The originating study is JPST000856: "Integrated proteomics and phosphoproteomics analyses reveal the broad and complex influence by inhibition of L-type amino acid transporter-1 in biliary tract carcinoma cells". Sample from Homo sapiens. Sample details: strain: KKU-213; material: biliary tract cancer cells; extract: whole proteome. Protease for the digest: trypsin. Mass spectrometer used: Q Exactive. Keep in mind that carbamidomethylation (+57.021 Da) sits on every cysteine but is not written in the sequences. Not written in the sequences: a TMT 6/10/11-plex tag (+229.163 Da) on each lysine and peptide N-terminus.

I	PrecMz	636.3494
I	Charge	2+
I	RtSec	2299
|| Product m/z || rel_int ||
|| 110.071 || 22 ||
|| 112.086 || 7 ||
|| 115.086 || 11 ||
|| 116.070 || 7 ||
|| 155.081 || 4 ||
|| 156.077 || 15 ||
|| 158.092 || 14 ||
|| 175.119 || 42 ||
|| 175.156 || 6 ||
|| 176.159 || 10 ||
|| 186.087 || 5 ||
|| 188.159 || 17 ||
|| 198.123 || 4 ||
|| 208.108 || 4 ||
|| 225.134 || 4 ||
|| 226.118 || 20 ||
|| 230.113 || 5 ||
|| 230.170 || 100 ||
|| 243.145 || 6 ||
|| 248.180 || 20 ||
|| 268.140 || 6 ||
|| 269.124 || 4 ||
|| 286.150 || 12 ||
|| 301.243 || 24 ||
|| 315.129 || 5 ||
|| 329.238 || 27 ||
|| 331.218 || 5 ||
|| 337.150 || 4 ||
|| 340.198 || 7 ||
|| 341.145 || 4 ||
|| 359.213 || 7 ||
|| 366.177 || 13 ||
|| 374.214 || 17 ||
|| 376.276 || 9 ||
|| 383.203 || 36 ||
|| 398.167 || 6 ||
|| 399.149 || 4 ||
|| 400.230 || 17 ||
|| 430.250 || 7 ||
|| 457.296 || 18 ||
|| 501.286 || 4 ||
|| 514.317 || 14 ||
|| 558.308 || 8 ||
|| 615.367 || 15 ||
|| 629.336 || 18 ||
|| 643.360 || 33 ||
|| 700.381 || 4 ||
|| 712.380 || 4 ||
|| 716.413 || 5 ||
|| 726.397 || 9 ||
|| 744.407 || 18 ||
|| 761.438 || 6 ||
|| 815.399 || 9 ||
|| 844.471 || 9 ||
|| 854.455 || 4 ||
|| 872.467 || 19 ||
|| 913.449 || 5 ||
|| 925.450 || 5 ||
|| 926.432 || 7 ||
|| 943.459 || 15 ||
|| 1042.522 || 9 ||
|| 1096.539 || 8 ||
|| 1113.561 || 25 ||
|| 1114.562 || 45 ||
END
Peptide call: VQGETQPQR - very high
Molecular formula: C50[13C]4H91N16[15N]O18; Precursor error: +0.8 ppm; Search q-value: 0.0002; Organism: Homo sapiens; Observed mass: 1270.684 Da
Peak labels: 112.086 -> R-NH3 immonium, 158.092 -> y1-NH3, 175.119 -> y1, 230.170 -> tag ion, 286.150 -> y2-NH3, 301.243 -> a1, 315.129 -> int(QGE), 329.238 -> b1, 383.203 -> y3-NH3, 400.230 -> y3, 457.296 -> b2, 514.317 -> b3, 615.367 -> a4, 629.336 -> y5, 643.360 -> b4, 716.413 -> a5, 726.397 -> b5-H2O, 744.407 -> b5, 815.399 -> y7, 844.471 -> a6, 854.455 -> b6-H2O, 872.467 -> b6, 925.450 -> y8-H2O, 926.432 -> y8-NH3, 943.459 -> y8